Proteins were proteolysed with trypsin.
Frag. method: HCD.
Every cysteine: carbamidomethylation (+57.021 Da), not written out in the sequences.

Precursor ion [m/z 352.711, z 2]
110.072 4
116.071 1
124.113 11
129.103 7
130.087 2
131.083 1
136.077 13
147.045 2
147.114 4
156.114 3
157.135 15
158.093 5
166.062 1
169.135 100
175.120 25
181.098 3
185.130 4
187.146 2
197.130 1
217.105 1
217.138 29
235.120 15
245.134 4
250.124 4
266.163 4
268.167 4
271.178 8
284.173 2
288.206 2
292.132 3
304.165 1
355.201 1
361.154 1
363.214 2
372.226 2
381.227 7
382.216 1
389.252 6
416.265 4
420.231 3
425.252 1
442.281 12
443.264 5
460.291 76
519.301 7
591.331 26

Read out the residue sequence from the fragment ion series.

The neutral mass calculated from the precursor m/z 352.711 and charge 2+ is 703.407 Da.

y ions read from the C-terminal end; the starting point is water plus a proton (19.018):
y1 175.120: +156.102 = R
y2 288.206: +113.086 = L/I
y3 389.252: +101.046 = T
y4 460.291: +71.039 = A
y5 591.331: +131.040 = M
MH+ - last y ion: 113.08 = L/I

Assigned peptide LMATLR, theoretical mass 703.405 Da. These steps cannot tell L from I.

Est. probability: 99%
Interpreted peaks: 460.291 y(4) | 217.138 a(2) | 591.331 y(5) | 175.120 y(1) | 442.281 y(4)-H2O | 271.178 y(2)-NH3 | 389.252 y(3) | 443.264 y(4)-NH3 | 158.093 y(1)-NH3 | 245.134 b(2) | 288.206 y(2) | 372.226 y(3)-NH3